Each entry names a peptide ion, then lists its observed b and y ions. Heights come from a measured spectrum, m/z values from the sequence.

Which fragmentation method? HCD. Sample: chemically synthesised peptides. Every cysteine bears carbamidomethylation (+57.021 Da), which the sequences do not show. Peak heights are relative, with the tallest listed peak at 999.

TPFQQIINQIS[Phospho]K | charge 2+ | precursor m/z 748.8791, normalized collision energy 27
147.113 [240] [y1+]
199.108 [490] [b2+]
314.111 [639] [y2+]
346.176 [470] [b3+]
474.235 [819] [b4+]
602.293 [969] [b5+]
669.297 [999] [y5+]
698.355 [949] [y11++]
715.377 [909] [b6+]
782.381 [689] [y6+]
828.461 [529] [b7+]
895.465 [579] [y7+]
1023.523 [330] [y8+]
1070.563 [260] [b9+]
1183.647 [300] [b10+]
1298.650 [430] [y10+]

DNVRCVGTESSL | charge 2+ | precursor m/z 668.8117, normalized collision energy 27
132.102 [260] [y1+]
219.134 [849] [y2+]
230.077 [260] [b2+]
306.166 [380] [y3+]
329.146 [80] [b3+]
435.209 [130] [y4+]
451.711 [180] [b8++]
485.247 [130] [b4+]
516.232 [330] [b9++]
536.256 [50] [y5+]
554.277 [40] [y10++]
559.748 [220] [b10++]
593.278 [160] [y6+]
603.264 [110] [b11++]
645.277 [150] [b5+]
692.346 [60] [y7+]
744.346 [879] [b6+]
801.367 [410] [b7+]
902.415 [519] [b8+]
1008.478 [140] [y9+]
1031.458 [999] [b9+]
1107.546 [60] [y10+]
1118.490 [539] [b10+]
1205.521 [140] [b11+]

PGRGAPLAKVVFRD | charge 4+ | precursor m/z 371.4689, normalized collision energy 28
220.124 [170] [b5++]
255.154 [10] [y6+++]
268.651 [350] [b6++]
283.508 [20] [b9+++]
290.146 [30] [y2+]
316.531 [230] [b10+++]
318.179 [40] [y5++]
325.193 [160] [b7++]
348.878 [70] [y9+++]
349.554 [30] [b11+++]
360.711 [110] [b8++]
368.204 [10] [b4+]
382.227 [60] [y6++]
417.745 [40] [y7++]
424.759 [80] [b9++]
437.214 [609] [y3+]
439.241 [220] [b5+]
462.605 [270] [y13+++]
474.293 [110] [b10++]
522.814 [80] [y9++]
536.294 [999] [b6+]
635.351 [430] [y5+]
649.378 [240] [b7+]
720.415 [330] [b8+]
763.446 [40] [y6+]
834.483 [30] [y7+]